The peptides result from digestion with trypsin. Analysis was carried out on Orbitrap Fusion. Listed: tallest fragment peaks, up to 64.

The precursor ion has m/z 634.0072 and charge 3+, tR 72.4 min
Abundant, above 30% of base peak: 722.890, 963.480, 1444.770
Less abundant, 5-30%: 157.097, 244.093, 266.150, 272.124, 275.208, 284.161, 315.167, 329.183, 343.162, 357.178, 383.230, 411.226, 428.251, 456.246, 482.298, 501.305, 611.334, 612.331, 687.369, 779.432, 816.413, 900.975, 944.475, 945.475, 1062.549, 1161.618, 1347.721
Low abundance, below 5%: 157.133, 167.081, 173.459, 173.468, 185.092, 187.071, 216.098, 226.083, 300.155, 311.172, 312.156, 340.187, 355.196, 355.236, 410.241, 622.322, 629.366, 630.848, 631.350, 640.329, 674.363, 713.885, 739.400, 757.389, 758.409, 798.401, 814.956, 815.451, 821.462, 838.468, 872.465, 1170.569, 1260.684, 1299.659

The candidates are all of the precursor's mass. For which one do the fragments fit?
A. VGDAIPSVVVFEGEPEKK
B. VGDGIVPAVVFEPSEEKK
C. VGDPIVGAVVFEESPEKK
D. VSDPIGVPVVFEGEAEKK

Answer: A

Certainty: confident
Explained peaks:
- b2+, 157.097
- internal PS-H2O, 167.081
- internal PS, 185.092
- internal DA, 187.071
- internal GDA, 244.093
- internal PSV-H2O, 266.150
- b3+, 272.124
- y2+, 275.208
- internal PSV, 284.161
- internal DAI, 300.155
- a4+, 315.167
- b4+, 343.162
- internal PEK, 355.196
- internal GDAI, 357.178
- internal PSVV, 383.230
- a5+, 428.251
- b5+, 456.246
- internal PSVVV, 482.298
- y4+, 501.305
- y5-H2O+, 612.331
- b7-H2O+, 622.322
- internal PSVVVF, 629.366
- y11++, 630.848
- y11++ 13C, 631.350
- b7+, 640.329
- y12++, 674.363
- y6+, 687.369
- y13-H2O++, 713.885
- y13++, 722.890
- b8+, 739.400
- y14++, 779.432
- y7-H2O+, 798.401
- y15++, 814.956
- y15++ 13C, 815.451
- y7+, 816.413
- b9+, 838.468
- y16++, 872.465
- y17++, 900.975
- y8-H2O+, 945.475
- y8+, 963.480
- y9+, 1062.549
- y10+, 1161.618
- y11+, 1260.684
- y12+, 1347.721
- y13+, 1444.770